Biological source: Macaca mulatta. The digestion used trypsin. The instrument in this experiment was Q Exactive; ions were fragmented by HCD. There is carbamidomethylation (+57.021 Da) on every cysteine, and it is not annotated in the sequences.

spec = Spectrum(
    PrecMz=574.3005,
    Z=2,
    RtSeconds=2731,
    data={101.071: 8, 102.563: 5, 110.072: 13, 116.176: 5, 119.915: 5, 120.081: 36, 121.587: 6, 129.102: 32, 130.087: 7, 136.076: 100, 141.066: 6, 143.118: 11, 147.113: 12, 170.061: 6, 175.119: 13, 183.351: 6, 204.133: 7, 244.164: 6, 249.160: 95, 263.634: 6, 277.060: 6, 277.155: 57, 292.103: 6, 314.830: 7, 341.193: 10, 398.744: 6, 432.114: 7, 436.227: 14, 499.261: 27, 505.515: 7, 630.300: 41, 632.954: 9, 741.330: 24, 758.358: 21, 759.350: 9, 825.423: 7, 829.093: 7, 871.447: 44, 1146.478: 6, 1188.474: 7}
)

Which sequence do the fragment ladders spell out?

The uncharged mass of the precursor at m/z 574.3005 (2+) is 1146.586 Da.

Reading from the C-terminal end, the y series starts at water plus a proton (19.018):
y1 147.113: +128.095 = K
y2 204.133: +57.020 = G
y3 341.193: +137.060 = H
y5 499.261: +158.068 = a gap consistent with A + S, or G + T
y6 630.300: +131.039 = M
y7 758.358: +128.058 = Q
y8 871.447: +113.089 = L/I
MH+ minus the last y ion: 276.15 = a gap consistent with L/I + Y

These steps get as far as (276.15 Da)LQM(158.068 Da)HGK, leaving the gaps open. Mass does not tell L from I, so L stands for either.

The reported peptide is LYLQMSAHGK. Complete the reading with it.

- LY: calculated 276.147, observed 276.15
- SA: calculated 158.069, observed 158.068
Peptide mass: 1146.586 Da (calculated).

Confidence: very high, 99%
Marked peaks:
mz,ion
136.076,Y immonium
249.160,a2
277.155,b2
871.447,y8
630.300,y6
129.102,y1-H2O
499.261,y5
741.330,y7-NH3
758.358,y7
436.227,y8^2+
110.072,H immonium
147.113,y1
341.193,y3
101.071,Q immonium
204.133,y2
130.087,y1-NH3